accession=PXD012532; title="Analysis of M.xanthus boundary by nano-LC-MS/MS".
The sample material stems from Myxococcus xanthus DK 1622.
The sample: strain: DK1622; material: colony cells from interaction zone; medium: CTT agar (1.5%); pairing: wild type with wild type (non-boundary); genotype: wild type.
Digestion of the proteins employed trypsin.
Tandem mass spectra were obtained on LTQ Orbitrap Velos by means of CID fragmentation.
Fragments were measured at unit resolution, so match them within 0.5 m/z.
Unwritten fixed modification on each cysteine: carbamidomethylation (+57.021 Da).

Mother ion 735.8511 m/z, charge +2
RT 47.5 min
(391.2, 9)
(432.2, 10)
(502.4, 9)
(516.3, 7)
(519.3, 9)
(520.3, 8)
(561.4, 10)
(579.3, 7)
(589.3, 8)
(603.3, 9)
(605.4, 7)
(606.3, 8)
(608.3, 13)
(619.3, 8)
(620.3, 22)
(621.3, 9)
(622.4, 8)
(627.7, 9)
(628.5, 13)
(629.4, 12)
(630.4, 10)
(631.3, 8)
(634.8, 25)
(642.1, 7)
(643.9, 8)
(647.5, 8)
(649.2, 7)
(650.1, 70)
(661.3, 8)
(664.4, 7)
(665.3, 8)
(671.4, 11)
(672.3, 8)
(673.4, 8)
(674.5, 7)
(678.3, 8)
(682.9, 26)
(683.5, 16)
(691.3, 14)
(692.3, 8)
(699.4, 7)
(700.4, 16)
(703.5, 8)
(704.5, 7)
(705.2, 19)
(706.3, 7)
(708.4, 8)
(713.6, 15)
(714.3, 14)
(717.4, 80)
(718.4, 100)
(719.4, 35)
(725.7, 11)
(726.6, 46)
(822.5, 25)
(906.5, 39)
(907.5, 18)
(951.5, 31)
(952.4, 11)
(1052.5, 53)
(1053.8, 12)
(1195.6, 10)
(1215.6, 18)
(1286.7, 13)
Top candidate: ALAYTESDTSGVEK
Assignment confidence: near certain, 99%
PTMs: none
Elemental formula: C62H99N15O26
Calculated monoisotopic mass: 1469.6886 Da
Precursor error: -0.6 ppm
Taxon: Myxococcus xanthus
Observed mass: 1469.688 Da
Residues the ladder does not order: S7-D8, G11-V12, E13-K14
Fragment annotation:
391.2 → a4
432.2 → y4
502.4 → b5-H2O
519.3 → y5
520.3 → b5
603.3 → y6-NH3
608.3 → y11(2+)
620.3 → y6
621.3 → y6+i
643.9 → y12(2+)
700.4 → y13(2+)
708.4 → a7
718.4 → b7-H2O or y7-NH3
726.6 → precursor-H2O(2+)
822.5 → y8
951.5 → y9
1052.5 → y10
1195.6 → b12
1215.6 → y11
1286.7 → y12